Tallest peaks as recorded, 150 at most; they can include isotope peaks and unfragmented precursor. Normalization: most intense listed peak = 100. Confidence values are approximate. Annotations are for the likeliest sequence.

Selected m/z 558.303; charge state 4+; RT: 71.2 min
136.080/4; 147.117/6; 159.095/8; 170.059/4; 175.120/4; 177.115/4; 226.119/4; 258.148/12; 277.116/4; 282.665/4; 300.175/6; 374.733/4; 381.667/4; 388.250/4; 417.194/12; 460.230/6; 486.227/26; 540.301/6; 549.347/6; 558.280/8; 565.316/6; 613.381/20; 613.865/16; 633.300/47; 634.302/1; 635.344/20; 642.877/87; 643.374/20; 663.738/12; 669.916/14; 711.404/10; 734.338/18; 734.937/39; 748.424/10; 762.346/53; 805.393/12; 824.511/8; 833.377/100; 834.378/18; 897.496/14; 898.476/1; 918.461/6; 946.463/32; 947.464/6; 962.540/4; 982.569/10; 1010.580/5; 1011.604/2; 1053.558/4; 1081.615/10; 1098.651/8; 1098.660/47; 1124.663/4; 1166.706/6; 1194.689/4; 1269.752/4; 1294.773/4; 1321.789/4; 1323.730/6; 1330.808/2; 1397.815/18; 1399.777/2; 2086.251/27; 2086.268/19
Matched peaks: 147.117 -> y1 +K | 388.250 -> y3 +LQ | 1098.660 -> y10 | 642.877 -> y11^2+ +W | 1397.815 -> y12 +I | 734.937 -> y13^2+ +A | 486.227 -> b4 | 633.300 -> b5 +F | 762.346 -> b6 +E | 381.667 -> b6^2+ | 833.377 -> b7 +A | 417.194 -> b7^2+ | 946.463 -> b8 +I | 258.148 -> y2-NH3 | 1081.615 -> y10-NH3 | 734.338 -> a6 | 805.393 -> a7 | 918.461 -> a8 | 277.116 -> int. FE | 300.175 -> int. IW | 159.095 -> W immonium | 634.302 -> b5 M+1 | 643.374 -> y11^2+ M+1 | 834.378 -> b7 M+1 | 947.464 -> b8 M+1
Interpretation: RDVDFEAIWGAVRDIVLQK
Match confidence: 0.90
Modified residues: none
Molecular formula: C101H160N28O29
Backbone bonds with an ion: 8 of 18
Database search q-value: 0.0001

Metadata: The proteins were cleaved with trypsin.